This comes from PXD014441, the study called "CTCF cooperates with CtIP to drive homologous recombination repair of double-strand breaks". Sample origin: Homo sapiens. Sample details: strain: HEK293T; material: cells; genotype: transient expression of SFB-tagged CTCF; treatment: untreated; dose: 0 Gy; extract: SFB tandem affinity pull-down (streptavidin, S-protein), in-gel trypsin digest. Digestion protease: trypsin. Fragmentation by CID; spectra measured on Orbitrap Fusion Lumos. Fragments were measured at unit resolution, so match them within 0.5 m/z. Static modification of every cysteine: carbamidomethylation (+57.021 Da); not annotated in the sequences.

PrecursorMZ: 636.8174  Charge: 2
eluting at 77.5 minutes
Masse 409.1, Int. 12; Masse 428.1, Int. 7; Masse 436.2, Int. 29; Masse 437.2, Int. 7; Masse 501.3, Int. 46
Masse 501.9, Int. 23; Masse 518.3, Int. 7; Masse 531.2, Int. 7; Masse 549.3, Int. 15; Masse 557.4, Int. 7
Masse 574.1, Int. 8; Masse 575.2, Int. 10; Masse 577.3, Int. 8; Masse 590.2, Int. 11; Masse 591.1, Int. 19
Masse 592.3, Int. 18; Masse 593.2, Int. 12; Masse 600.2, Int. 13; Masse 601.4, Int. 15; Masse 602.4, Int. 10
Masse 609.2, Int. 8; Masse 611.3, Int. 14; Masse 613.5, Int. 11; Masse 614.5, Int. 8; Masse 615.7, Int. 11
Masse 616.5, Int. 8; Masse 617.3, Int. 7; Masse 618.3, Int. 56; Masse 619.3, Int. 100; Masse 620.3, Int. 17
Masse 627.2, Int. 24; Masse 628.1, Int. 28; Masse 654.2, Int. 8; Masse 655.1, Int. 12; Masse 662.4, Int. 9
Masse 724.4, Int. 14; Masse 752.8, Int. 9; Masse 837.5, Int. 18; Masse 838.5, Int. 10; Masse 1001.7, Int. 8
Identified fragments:
501.3  y(8)^2
436.2  y(3)
628.1  parent-H2O^2
837.5  b(7)
549.3  y(4)
724.4  b(6)
611.3  b(5)
838.5  b(7) iso1
662.4  y(5)
437.2  y(3) iso1
531.2  y(4)-H2O
Top hit: (fo)-GWPLELLCEK [low]
Precursor neutral mass: 1271.620 Da